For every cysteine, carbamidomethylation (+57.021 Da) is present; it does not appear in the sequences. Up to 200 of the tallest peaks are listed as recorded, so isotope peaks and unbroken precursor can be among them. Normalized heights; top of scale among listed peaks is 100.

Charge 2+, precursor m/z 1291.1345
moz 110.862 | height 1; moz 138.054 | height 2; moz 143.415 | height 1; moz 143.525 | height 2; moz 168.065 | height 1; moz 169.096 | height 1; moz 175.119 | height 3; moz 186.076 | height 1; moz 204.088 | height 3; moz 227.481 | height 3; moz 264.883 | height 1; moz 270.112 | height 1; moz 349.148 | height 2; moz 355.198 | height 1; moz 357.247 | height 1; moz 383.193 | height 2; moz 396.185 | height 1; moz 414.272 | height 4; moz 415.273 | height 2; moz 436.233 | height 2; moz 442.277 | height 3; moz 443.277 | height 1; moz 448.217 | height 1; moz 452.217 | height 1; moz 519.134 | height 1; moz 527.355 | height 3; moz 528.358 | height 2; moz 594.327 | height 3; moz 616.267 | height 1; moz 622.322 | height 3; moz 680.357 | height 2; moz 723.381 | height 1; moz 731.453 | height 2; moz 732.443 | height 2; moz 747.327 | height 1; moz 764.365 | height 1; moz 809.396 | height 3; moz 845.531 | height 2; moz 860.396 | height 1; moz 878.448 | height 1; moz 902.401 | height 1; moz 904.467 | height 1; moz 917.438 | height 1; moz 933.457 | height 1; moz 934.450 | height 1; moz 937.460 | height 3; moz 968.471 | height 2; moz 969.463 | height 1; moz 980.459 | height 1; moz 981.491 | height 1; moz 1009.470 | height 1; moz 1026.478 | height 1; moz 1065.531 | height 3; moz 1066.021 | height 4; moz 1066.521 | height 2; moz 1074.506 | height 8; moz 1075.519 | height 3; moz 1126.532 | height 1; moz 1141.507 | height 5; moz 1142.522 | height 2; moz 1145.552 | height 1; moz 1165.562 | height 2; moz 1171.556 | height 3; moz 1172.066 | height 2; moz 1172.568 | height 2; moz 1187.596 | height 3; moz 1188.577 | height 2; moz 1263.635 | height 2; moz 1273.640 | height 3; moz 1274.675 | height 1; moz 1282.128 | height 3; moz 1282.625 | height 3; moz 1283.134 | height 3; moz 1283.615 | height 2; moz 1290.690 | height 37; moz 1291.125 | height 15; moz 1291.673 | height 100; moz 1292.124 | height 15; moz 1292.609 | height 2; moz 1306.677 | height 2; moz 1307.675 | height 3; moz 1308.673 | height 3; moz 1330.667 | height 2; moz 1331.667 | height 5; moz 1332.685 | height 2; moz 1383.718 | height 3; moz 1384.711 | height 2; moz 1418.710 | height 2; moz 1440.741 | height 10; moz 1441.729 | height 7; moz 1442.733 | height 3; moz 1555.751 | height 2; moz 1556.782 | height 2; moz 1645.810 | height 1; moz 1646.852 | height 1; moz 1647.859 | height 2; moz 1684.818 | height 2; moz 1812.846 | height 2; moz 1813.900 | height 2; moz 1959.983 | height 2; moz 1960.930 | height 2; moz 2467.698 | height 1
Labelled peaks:
- y1, 175.119
- y4, 436.233
- y6, 680.357
- y7, 809.396
- y8, 937.460
- y9, 1074.506
- y10, 1187.596
- y12, 1383.718
- y13, 1440.741
- y14, 1555.751
- y15, 1684.818
- y16, 1812.846
- y17²⁺, 980.459
- y19²⁺, 1065.531
- y21²⁺, 1171.556
- b4, 452.217
- b6, 622.322
- b9, 1026.478
- b10, 1141.507
- b9-NH3, 1009.470
- a6, 594.327
- p-H2O²⁺, 1282.128
- p²⁺, 1291.125
- internal-PDGI, 383.193
- y9 isotope, 1075.519
- y21²⁺ isotope, 1172.066
- y21²⁺ 2nd isotope, 1172.568
- p-H2O²⁺ isotope, 1282.625
- p-H2O²⁺ 2nd isotope, 1283.134
- y12 isotope, 1384.711
Peptide matches:
1. [Gln->pyro-Glu]-QKPDGIFQEDGPVIHQEMIGGFR [99%]
PTMs: cyclisation to pyroglutamate on the N-terminus
Molecular formula: C115H173N31O35S
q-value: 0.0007
Neutral mass: 2580.254 Da

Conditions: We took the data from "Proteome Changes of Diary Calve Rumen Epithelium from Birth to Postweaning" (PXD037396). Sample organism: Bos taurus. Enzymatic digestion was performed using trypsin. Acquisition: HCD on Q Exactive HF.